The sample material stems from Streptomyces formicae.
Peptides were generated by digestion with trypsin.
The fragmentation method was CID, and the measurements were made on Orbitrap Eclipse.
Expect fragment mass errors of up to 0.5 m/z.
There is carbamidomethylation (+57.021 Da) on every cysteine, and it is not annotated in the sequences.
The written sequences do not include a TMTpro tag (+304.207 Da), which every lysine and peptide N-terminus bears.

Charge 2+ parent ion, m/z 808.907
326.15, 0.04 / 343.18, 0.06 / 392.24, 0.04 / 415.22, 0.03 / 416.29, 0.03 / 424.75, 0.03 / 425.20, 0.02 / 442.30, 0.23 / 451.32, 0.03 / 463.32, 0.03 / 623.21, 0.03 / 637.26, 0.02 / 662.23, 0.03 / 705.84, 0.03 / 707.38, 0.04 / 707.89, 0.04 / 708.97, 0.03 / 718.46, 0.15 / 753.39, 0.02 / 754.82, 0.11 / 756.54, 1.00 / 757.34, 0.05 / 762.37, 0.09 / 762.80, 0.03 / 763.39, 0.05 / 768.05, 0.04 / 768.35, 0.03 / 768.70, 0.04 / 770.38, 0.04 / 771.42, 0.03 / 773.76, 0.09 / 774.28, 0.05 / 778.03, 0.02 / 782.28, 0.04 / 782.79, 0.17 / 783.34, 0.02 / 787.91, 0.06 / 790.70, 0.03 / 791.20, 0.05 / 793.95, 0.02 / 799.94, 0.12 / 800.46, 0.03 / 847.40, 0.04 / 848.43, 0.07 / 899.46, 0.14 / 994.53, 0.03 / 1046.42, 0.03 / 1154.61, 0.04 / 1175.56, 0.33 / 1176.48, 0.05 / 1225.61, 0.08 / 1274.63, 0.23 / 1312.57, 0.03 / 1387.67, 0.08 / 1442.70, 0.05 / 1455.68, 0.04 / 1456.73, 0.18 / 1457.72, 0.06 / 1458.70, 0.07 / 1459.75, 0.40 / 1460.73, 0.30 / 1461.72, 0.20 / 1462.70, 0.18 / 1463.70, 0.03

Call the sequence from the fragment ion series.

The precursor is at m/z 808.907, its charge is 2+, and its neutral mass is 1615.799 Da.

Reading the y ions from the C-terminus, with water plus a proton (19.018) as the start:
y? 343.18: +324.16 = an unread stretch
y? 442.30: +99.12 = V
y? 718.46: +276.16 = tentatively E + F, or E + M(+15.99), or L/I + Y, order unknown
y? 847.40: +128.94 = E
y? 994.53: +147.13 = F
y? 1154.61: +160.08 = C(+57.02)
y? 1225.61: +71.00 = A
Remaining mass between the last y ion and MH+: 391.20 = S with the terminal +304.21

The b series is read from the N-terminus and starts from a proton (1.007):
b1 392.24: +391.23 = S with the terminal +304.21
b2 463.32: +71.08 = A
b3 623.21: +159.89 = C(+57.02)
b4 770.38: +147.17 = F
b5 899.46: +129.08 = E
b6 1046.42: +146.96 = F
b7 1175.56: +129.14 = E
b8 1274.63: +99.07 = V
b10 1442.70: +168.07 = tentatively A + P, order unknown
Spacing between the final b ion and MH+ minus water: 156.10 = R

So far the sequence reads SACFEFEV[168.07 Da]R, with masses in place of the unread parts.

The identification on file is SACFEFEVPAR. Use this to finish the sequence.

168.07 Da is PA, whose residues add up to 168.090.
Total: 1615.799 Da calculated, 1615.799 Da from the precursor.

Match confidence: confident
Peak identities: y3-NH3 = 326.15; y3 = 343.18; b1 = 392.24; y4-NH3 = 425.20; y4 = 442.30; b2 = 463.32; b3 = 623.21; y6 = 718.46; b4-NH3 = 753.39; b4 = 770.38; parent-H2O++ = 799.94; y7 = 847.40; b5 = 899.46; y8 = 994.53; b6 = 1046.42; y9 = 1154.61; b7 = 1175.56; b7 isotope = 1176.48; y10 = 1225.61; b8 = 1274.63; b10 = 1442.70